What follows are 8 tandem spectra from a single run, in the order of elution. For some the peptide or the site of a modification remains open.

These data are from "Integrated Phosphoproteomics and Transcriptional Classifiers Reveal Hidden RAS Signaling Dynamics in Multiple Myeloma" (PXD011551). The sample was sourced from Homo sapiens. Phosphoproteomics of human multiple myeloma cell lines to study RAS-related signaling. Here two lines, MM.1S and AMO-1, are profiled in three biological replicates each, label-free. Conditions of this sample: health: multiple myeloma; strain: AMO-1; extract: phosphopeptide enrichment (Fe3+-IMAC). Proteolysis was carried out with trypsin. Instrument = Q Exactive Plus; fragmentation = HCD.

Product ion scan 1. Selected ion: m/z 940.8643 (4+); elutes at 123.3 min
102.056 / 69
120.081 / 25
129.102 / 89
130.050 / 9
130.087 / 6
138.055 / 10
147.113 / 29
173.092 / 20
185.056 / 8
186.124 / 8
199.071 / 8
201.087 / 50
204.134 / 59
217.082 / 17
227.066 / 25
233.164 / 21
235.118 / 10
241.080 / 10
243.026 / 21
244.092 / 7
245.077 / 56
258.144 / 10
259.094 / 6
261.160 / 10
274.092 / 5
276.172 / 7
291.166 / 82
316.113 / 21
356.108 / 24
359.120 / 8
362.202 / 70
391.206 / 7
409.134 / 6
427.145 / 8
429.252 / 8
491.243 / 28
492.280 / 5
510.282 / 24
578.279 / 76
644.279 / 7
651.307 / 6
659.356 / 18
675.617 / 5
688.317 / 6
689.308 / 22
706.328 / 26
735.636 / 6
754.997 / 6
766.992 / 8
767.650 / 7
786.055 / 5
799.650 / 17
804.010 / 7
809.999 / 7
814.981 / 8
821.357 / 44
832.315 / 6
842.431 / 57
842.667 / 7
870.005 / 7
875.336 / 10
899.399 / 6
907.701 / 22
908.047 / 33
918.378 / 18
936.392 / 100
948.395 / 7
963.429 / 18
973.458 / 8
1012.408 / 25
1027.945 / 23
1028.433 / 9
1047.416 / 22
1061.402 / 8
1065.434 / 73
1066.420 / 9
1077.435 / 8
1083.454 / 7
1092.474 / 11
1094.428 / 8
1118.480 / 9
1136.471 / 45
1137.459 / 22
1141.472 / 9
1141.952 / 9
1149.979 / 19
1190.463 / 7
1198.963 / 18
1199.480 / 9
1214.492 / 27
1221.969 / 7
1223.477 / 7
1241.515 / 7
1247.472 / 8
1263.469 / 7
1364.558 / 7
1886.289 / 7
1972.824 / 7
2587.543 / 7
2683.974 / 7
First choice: FKPHPSNMM(+15.99)SKLS(+79.97)S(+79.97)EDEEEDEAEDDQSEASGK at M+1, long shot; else FKPHPSNM(+15.99)MSKLS(+79.97)S(+79.97)EDEEEDEAEDDQSEASGK at M+1, long shot; else FKPHPSNM(+15.99)MS(+79.97)KLS(+79.97)SEDEEEDEAEDDQSEASGK at M+1, long shot; else FKPHPSNM(+15.99)MS(+79.97)KLSS(+79.97)EDEEEDEAEDDQSEASGK at M+1, long shot
Annotated peaks (best match):
147.113 → y1
204.134 → y2
291.166 → y3
362.202 → y4
491.243 → y5
578.279 → y6
706.328 → y7
821.357 → y8
936.392 → y9
1065.434 → y10
1136.471 → y11
276.172 → b2
510.282 → b4
651.307 → b11²⁺
1061.402 → b17²⁺
1190.463 → b19²⁺
832.315 → b20³⁺
875.336 → b21³⁺
129.102 → y1-H2O
130.087 → y1-NH3
186.124 → y2-H2O
173.092 → y4-NH3²⁺
688.317 → y7-H2O
689.308 → y7-NH3
918.378 → y9-H2O
1047.416 → y10-H2O
1118.480 → y11-H2O
492.280 → b4-H2O
1012.408 → b17-H3PO4²⁺
1141.472 → b19-H3PO4²⁺
1198.963 → b20-H3PO4²⁺
199.071 → internal SE-H2O
201.087 → internal EA
217.082 → internal SE
227.066 → internal ED-H2O
235.118 → internal PH
241.080 → internal EE-H2O
244.092 → internal DQ
245.077 → internal ED
259.094 → internal EE
316.113 → internal DEA
359.120 → internal DDQ
102.056 → imm(E)
120.081 → imm(F)

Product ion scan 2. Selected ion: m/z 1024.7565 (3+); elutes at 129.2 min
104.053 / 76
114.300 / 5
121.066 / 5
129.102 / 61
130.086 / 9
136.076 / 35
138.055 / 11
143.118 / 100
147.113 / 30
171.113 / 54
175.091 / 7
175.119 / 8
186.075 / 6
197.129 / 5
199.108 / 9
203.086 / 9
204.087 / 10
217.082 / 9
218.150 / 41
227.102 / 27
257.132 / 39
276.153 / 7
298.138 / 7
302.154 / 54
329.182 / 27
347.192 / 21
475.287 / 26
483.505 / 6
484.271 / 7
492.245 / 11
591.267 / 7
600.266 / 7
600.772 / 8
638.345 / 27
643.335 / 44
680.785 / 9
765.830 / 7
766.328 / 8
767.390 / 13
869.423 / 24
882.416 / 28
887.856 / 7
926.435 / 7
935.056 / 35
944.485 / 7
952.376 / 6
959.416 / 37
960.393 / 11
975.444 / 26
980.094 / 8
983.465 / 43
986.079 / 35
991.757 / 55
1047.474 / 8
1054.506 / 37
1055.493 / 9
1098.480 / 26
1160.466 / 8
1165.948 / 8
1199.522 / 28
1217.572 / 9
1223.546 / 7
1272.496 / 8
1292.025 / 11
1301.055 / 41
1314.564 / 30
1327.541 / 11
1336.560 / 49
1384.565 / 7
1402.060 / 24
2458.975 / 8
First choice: GLMAGGRPEGQYS(+79.97)EDEDTDTDEYKEAK at M+1, near certain
Chemical formula: C123H188N33O55PS; Theoretical neutral mass: 3070.2387 Da; Bond coverage: 19 of 26
Annotated peaks:
147.113 → y1
218.150 → y2
347.192 → y3
475.287 → y4
638.345 → y5
767.390 → y6
882.416 → y7
983.465 → y8
492.245 → y8²⁺
1098.480 → y9
1199.522 → y10
600.266 → y10²⁺
1314.564 → y11
171.113 → b2
302.154 → b3
643.335 → b7
869.423 → b9
926.435 → b10
1054.506 → b11
1217.572 → b12
1384.565 → b13
129.102 → y1-H2O
130.086 → y1-NH3
329.182 → y3-H2O
591.267 → y10-H2O²⁺
960.393 → y16-H3PO4²⁺
1301.055 → y23-H3PO4²⁺
1336.560 → y24-H3PO4²⁺
1402.060 → y25-H3PO4²⁺
600.772 → b12-NH3²⁺
765.830 → b15-H3PO4²⁺
887.856 → b17-H3PO4²⁺
143.118 → a2
991.757 → parent-H3PO4³⁺
175.091 → internal MA-CO
199.108 → internal PE-CO
203.086 → internal MA
217.082 → internal DT
227.102 → internal PE
104.053 → imm(M)
136.076 → imm(Y)
766.328 → b15-H3PO4²⁺ isotope

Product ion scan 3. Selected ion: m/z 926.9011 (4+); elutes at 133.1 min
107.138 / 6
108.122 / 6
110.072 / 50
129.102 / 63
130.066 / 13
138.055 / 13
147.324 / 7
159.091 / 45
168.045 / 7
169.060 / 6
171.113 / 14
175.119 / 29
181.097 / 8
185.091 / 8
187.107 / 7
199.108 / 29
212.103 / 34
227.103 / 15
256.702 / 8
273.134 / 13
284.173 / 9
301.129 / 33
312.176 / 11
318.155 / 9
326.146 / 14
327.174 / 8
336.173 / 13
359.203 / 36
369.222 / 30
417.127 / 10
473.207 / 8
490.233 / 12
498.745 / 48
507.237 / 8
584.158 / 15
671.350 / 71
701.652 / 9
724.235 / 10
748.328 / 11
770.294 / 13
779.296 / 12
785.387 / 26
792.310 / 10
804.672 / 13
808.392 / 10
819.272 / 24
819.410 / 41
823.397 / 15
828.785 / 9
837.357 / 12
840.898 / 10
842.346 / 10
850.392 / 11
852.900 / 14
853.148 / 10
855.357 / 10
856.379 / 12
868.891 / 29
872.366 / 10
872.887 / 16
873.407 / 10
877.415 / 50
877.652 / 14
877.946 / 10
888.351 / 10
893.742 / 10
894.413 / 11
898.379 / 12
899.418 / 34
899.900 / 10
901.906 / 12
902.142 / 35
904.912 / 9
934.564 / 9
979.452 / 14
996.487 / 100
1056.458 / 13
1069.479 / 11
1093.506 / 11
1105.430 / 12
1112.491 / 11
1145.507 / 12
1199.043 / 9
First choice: TPHYGSQT(+79.97)PLHDGSRT(+79.97)PAQSGAWDPNNPNTPSR at M+1, long shot; else TPHYGSQT(+79.97)PLHDGSRTPAQS(+79.97)GAWDPNNPNTPSR at M+1, long shot; else T(+79.97)PHYGSQT(+79.97)PLHDGSRTPAQSGAWDPNNPNTPSR at M+1, long shot; else TPHYGSQT(+79.97)PLHDGS(+79.97)RTPAQSGAWDPNNPNTPSR at M+1, long shot
Annotated peaks (best match):
175.119 → y1
359.203 → y3
671.350 → y6
785.387 → y7
899.418 → y8
996.487 → y9
498.745 → y9²⁺
856.379 → y16²⁺
904.912 → y17²⁺
1145.507 → y21²⁺
199.108 → b2
336.173 → b3
327.174 → y6-H2O²⁺
979.452 → y9-NH3
490.233 → y9-NH3²⁺
1093.506 → y10-H2O
748.328 → y14-NH3²⁺
181.097 → b2-H2O
318.155 → b3-H2O
171.113 → a2
902.142 → parent-H3PO4⁴⁺
185.091 → internal PS
212.103 → internal PN
273.134 → internal HY-CO
301.129 → internal HY
326.146 → internal PNN
110.072 → imm(H)
159.091 → imm(W)

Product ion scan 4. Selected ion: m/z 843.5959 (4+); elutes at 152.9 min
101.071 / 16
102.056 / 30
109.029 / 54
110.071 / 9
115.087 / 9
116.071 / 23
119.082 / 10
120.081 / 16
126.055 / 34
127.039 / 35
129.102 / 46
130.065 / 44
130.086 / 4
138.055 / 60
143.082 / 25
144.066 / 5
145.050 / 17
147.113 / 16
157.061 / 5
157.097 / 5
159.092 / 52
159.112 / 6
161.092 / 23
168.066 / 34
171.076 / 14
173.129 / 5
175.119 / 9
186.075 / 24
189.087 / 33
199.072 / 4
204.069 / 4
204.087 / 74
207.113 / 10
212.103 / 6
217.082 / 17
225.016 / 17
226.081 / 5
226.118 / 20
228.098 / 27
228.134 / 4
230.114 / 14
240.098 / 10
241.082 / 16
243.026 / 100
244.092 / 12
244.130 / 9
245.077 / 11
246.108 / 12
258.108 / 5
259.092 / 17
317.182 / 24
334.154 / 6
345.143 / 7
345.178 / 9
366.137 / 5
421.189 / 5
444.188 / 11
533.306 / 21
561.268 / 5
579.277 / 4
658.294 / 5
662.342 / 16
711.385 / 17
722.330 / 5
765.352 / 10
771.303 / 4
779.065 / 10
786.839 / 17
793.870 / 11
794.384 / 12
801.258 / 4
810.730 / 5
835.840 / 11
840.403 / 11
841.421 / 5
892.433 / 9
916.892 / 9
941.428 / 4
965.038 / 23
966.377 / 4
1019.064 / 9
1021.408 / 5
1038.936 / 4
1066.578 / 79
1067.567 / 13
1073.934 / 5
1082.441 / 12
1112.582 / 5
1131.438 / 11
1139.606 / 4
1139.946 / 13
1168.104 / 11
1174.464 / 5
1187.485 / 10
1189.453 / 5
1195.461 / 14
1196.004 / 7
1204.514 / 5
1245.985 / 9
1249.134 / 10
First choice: STGVSFWTQDSDENEQEQQS(+79.97)DTEEGSNKK at M+1, very likely
Chemical formula: C133H201N38O63P; Theoretical neutral mass: 3369.3430 Da; Bond coverage: 11 of 28; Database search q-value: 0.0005
Annotated peaks:
147.113 → y1
533.306 → y5
662.342 → y6
892.433 → y8
1174.464 → y10
1131.438 → y19²⁺
189.087 → b2
246.108 → b3
345.178 → b4
579.277 → b6
765.352 → b7
129.102 → y1-H2O
130.086 → y1-NH3
771.303 → y13-H2O²⁺
835.840 → y14-NH3²⁺
916.892 → y16-H3PO4²⁺
1021.408 → y17-H2O²⁺
1038.936 → y18-H3PO4²⁺
1082.441 → y19-H3PO4²⁺
171.076 → b2-H2O
228.098 → b3-H2O
561.268 → b6-H2O
161.092 → a2
317.182 → a4
226.118 → internal GVS-H2O
244.130 → internal GVS
345.143 → internal TQD
421.189 → internal SFW
101.071 → imm(Q)
102.056 → imm(E)
120.081 → imm(F)
159.092 → imm(W)

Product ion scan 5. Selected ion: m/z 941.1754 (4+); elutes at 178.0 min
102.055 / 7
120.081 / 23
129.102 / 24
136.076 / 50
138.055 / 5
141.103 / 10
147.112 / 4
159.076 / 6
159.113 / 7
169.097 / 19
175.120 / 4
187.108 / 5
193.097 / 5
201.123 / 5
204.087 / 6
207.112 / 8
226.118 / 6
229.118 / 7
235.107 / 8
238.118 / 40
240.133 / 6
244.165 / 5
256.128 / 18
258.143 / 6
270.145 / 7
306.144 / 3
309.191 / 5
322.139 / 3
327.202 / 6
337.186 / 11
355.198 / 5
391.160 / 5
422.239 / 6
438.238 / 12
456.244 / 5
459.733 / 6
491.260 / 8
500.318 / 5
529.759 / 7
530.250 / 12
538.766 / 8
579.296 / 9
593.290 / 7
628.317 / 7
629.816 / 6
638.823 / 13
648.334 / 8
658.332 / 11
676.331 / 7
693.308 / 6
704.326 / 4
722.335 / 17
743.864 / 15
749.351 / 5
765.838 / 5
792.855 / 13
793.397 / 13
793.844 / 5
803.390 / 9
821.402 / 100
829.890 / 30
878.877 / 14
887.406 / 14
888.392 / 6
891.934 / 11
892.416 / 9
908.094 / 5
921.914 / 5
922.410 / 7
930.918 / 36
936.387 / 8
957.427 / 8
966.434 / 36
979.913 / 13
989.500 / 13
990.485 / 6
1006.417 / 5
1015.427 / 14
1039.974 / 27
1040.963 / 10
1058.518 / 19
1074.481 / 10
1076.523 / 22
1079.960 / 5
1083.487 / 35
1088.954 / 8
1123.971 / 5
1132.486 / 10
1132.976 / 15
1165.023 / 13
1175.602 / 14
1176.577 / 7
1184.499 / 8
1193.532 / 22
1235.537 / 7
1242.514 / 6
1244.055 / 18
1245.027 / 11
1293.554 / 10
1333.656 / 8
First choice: KYSDVEVPASVTGYSFASDGDSGTC(+57.02)SPLRHS(+79.97)FQK at M+2, toss-up; else KYSDVEVPASVTGYSFASDGDSGTC(+57.02)S(+79.97)PLRHSFQK at M+2, long shot; else KYSDVEVPASVTGYSFASDGDS(+79.97)GTC(+57.02)SPLRHSFQK at M+2, long shot
Annotated peaks (best match):
147.112 → y1
422.239 → y3
792.855 → y13²⁺
878.877 → y15²⁺
936.387 → y16²⁺
979.913 → y17²⁺
1015.427 → y18²⁺
1088.954 → y19²⁺
1132.486 → y20²⁺
1242.514 → y22²⁺
593.290 → b5
722.335 → b6
821.402 → b7
459.733 → b8²⁺
989.500 → b9
1076.523 → b10
538.766 → b10²⁺
1175.602 → b11
638.823 → b12²⁺
1333.656 → b13
129.102 → y1-H2O
258.143 → y2-NH3
491.260 → y4-H3PO4
628.317 → y5-H3PO4
743.864 → y13-H3PO4²⁺
829.890 → y15-H3PO4²⁺
887.406 → y16-H3PO4²⁺
930.918 → y17-H3PO4²⁺
966.434 → y18-H3PO4²⁺
1006.417 → y18-H2O²⁺
1039.974 → y19-H3PO4²⁺
1083.487 → y20-H3PO4²⁺
1123.971 → y20-NH3²⁺
1165.023 → y21-H3PO4²⁺
1193.532 → y22-H3PO4²⁺
1244.055 → y23-H3PO4²⁺
704.326 → b6-H2O
803.390 → b7-H2O
1058.518 → b10-H2O
529.759 → b10-H2O²⁺
530.250 → b10-NH3²⁺
579.296 → b11-H2O²⁺
629.816 → b12-H2O²⁺
658.332 → b13-H2O²⁺
892.416 → b17-H2O²⁺
1079.960 → b21-NH3²⁺
141.103 → internal PA-CO
159.076 → internal AS
159.113 → internal SV-CO
169.097 → internal PA
187.108 → internal SV
201.123 → internal VT
207.112 → internal SF-CO
229.118 → internal VE
235.107 → internal SF
238.118 → internal PAS-H2O
256.128 → internal PAS
306.144 → internal SFA
322.139 → internal TGY
355.198 → internal VPAS
456.244 → internal PASVT
102.055 → imm(E)
120.081 → imm(F)
136.076 → imm(Y)

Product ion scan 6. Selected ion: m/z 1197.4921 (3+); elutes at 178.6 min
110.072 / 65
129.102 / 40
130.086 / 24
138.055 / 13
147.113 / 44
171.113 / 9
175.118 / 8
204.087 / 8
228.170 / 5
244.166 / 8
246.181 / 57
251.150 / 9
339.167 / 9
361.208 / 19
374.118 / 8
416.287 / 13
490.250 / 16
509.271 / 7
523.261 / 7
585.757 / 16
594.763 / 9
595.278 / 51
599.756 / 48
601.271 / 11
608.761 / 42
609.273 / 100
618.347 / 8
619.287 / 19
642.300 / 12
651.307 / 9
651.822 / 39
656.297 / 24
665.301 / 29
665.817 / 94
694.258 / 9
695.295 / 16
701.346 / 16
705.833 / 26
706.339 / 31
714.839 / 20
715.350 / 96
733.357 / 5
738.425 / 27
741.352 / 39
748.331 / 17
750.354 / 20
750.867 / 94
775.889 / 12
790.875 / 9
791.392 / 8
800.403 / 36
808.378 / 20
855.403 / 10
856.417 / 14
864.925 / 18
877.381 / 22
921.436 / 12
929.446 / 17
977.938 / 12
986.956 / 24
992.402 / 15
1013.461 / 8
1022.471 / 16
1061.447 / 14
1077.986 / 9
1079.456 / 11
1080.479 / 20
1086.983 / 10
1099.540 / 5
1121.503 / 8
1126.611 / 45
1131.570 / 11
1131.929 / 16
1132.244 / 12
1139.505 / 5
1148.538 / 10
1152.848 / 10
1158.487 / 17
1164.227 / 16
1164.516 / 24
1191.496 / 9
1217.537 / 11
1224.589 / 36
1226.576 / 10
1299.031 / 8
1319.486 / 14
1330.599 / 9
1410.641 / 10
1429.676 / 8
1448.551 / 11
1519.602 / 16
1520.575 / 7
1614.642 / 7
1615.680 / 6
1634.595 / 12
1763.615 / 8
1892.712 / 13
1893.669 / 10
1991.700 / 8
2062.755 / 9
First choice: KTGQIWPNDGEGAFHGDADGSFGTPPGY(+79.97)GC(+57.02)AADR at M+2, long shot; else LPRGLRFDHDS(+79.97)WEEEYDEDEDEDNAC(+57.02)LR, long shot; else KTGQIWPNDGEGAFHGDADGS(+79.97)FGTPPGYGC(+57.02)AADR at M+2, long shot; else KTGQIWPNDGEGAFHGDADGSFGT(+79.97)PPGYGC(+57.02)AADR at M+2, long shot
Annotated peaks (best match):
175.118 → y1
1448.551 → y13
1893.669 → y18
1226.576 → b11
642.300 → b12²⁺
1614.642 → b31²⁺
1164.516 → b23-NH3²⁺
110.072 → imm(H)

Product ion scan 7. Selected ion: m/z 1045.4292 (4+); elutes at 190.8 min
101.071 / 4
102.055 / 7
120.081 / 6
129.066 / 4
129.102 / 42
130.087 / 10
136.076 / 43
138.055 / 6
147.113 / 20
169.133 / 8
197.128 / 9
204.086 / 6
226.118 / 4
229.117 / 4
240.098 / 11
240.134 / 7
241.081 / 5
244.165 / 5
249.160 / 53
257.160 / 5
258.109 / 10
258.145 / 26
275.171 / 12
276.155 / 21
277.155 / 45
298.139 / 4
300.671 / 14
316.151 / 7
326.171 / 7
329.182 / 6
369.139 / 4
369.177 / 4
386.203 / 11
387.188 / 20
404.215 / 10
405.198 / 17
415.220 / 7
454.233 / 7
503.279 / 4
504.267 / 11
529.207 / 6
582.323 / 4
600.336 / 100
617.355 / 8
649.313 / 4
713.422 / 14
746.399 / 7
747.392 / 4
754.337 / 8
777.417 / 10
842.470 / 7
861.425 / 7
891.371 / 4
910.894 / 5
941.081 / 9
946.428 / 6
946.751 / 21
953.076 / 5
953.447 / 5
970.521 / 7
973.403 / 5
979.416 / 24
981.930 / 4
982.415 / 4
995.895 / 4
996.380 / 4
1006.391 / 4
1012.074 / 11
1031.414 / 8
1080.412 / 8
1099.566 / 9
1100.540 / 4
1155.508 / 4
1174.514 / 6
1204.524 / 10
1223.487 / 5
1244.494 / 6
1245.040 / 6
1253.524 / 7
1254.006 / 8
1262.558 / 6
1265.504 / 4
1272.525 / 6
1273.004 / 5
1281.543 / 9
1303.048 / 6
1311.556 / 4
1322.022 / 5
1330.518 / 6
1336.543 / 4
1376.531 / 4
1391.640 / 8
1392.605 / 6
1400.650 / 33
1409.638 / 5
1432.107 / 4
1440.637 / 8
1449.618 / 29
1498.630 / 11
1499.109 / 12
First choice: GELSDLGAEDGWTMDAEADHSGGSDRNSM(+15.99)DSVDSC(+57.02)C(+57.02)SLK at M+1, long shot; else GELSDLGAEDGWTM(+15.99)DAEADHSGGSDRNSMDSVDSC(+57.02)C(+57.02)SLK at M+1, long shot
Annotated peaks (best match):
147.113 → y1
754.337 → y6
995.895 → y18²⁺
1265.504 → y23²⁺
387.188 → b4
1330.518 → b26²⁺
129.102 → y1-H2O
130.087 → y1-NH3
369.177 → b4-H2O
1322.022 → b26-NH3²⁺
102.055 → imm(E)

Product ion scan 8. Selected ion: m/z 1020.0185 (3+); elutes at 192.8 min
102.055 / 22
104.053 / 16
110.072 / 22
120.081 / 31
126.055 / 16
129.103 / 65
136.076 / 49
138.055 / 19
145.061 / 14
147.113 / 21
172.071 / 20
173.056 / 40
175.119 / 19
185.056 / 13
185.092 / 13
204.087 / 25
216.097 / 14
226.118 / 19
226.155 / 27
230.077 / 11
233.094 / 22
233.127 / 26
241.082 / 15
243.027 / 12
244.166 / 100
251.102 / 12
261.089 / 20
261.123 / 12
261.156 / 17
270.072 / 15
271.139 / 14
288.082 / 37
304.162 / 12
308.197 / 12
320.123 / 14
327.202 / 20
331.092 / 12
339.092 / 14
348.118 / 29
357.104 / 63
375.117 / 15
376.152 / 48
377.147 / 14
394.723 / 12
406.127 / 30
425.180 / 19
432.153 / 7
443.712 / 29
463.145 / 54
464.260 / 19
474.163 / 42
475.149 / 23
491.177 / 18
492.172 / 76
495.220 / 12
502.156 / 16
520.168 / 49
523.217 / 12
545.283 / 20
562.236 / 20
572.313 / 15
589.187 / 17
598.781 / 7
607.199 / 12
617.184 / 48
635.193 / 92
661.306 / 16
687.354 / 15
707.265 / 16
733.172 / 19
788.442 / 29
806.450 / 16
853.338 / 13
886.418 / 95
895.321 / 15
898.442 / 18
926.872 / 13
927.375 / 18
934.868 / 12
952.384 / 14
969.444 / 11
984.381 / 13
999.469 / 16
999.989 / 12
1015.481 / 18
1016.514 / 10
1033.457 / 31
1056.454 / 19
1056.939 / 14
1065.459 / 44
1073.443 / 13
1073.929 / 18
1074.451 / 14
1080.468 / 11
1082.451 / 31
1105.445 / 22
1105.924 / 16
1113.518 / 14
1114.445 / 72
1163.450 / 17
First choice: DGDS(+79.97)YDPYDFS(+79.97)DTEEEM(+15.99)PQVHT(+79.97)PK, likely; else DGDS(+79.97)YDPYDFSDT(+79.97)EEEM(+15.99)PQVHT(+79.97)PK, long shot
Annotated peaks (best match):
147.113 → y1
244.166 → y2
425.180 → y3
562.236 → y4
661.306 → y5
886.418 → y7
443.712 → y7²⁺
1033.457 → y8
173.056 → b2
288.082 → b3
733.172 → b6
129.103 → y1-H2O
226.155 → y2-H2O
327.202 → y3-H3PO4
204.087 → y3-H2O²⁺
464.260 → y4-H3PO4
788.442 → y7-H3PO4
394.723 → y7-H3PO4²⁺
853.338 → y14-H3PO4²⁺
926.872 → y15-H3PO4²⁺
984.381 → y16-H3PO4²⁺
1114.445 → y18-H3PO4²⁺
270.072 → b3-H2O
357.104 → b4-H3PO4
520.168 → b5-H3PO4
635.193 → b6-H3PO4
145.061 → a2
226.118 → internal PQ
233.127 → internal PY-CO
261.123 → internal PY
376.152 → internal YDP
406.127 → internal EEM(+15.99)
491.177 → internal DPYD
523.217 → internal PYDF
102.055 → imm(E)
104.053 → imm(M)
110.072 → imm(H)
120.081 → imm(F)
136.076 → imm(Y)
927.375 → y15-H3PO4²⁺ isotope